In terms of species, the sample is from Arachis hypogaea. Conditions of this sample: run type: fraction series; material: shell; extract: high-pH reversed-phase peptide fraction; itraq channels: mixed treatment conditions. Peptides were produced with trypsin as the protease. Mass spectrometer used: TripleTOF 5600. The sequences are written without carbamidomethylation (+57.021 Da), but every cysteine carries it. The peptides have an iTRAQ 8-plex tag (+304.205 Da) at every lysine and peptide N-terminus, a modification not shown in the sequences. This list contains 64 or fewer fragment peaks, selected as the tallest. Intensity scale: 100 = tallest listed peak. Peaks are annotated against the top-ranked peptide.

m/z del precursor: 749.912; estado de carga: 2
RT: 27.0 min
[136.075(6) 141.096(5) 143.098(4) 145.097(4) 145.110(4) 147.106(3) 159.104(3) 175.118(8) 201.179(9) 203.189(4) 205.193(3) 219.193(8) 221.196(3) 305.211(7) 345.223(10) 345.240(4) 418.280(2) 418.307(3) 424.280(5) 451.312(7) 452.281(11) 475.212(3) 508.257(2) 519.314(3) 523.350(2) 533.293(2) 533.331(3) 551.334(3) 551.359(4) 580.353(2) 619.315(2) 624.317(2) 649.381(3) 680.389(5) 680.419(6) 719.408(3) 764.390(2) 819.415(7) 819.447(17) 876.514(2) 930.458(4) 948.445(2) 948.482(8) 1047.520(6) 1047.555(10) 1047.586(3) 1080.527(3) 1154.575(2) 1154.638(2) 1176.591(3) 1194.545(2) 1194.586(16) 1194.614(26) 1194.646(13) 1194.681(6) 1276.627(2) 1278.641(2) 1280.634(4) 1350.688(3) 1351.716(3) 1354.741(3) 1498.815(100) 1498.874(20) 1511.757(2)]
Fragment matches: 136.075 (Imm-Y), 175.118 (y1), 305.211 (whole tag), 345.223 (y3), 424.280 (a1), 452.281 (b1), 523.350 (a2), 533.331 (b2-H2O), 551.359 (b2), 680.389 (b3), 819.447 (y7), 876.514 (b5), 930.458 (y8-H2O), 948.482 (y8), 1047.555 (y9), 1498.815 (precursor)
Best match: FVEPVYN(+0.98)AVR [0.98]
Molecular formula: C63[13C]7H107N16[15N]O19
Monoisotopic mass: 1497.8134 Da
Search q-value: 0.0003
From protein: Peptidase A1 domain-containing protein (Ahy_A07g033407, A0A445C9G1)
Position in protein: 324-333
Measured neutral mass: 1497.809 Da
Residues the ladder does not order: P4-V5, Y6-N7, A8-V9